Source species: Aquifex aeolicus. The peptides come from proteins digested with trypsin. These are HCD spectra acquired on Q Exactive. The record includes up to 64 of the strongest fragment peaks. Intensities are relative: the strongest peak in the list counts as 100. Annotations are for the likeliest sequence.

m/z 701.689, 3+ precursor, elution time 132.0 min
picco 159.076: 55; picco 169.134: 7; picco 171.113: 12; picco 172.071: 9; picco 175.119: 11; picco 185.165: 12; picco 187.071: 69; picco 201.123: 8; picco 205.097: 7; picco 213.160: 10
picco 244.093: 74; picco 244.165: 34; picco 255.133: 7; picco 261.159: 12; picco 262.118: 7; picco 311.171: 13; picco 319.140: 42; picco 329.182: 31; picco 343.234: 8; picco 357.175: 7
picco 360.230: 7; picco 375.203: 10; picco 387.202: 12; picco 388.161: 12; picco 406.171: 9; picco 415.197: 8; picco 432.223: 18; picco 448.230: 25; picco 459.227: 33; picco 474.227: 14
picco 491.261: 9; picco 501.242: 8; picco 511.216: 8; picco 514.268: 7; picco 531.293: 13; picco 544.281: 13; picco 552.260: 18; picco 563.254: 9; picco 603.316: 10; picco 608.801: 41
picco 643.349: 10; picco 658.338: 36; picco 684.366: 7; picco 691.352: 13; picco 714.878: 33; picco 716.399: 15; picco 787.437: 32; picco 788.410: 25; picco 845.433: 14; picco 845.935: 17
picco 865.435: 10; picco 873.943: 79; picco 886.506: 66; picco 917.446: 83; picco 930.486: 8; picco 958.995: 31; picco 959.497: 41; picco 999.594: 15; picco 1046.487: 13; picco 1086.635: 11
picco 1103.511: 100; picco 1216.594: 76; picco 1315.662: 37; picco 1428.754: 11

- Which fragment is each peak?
  y1 175.119; y3 448.230; y4 563.254; y5 691.352; y7 917.446; y7 2+ 459.227; y8 1046.487; y9 1103.511; y9 2+ 552.260; y10 1216.594; y10 2+ 608.801; y11 1315.662; y11 2+ 658.338; y12 1428.754; y12 2+ 714.878; y13 2+ 788.410; y14 2+ 845.433; y15 2+ 873.943; y16 2+ 930.486; y17 2+ 958.995; b2 187.071; b3 244.093; b4 357.175; y15-NH3 2+ 865.435; b6-NH3 511.216; a2 159.076; a4 329.182; internal GL 171.113; internal GN 172.071; internal LV-CO 185.165; internal LV 213.160; internal FL 261.159; internal NF 262.118; internal GNF 319.140; internal FLV 360.230; internal NFL 375.203; internal LGNF 432.223; y14 2+ iso1 845.935; y17 2+ iso1 959.497

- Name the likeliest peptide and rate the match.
  GEGLGNFLVLGEPEKDSWR
Estimated confidence: very strong

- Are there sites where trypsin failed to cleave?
  missed=1; after K15.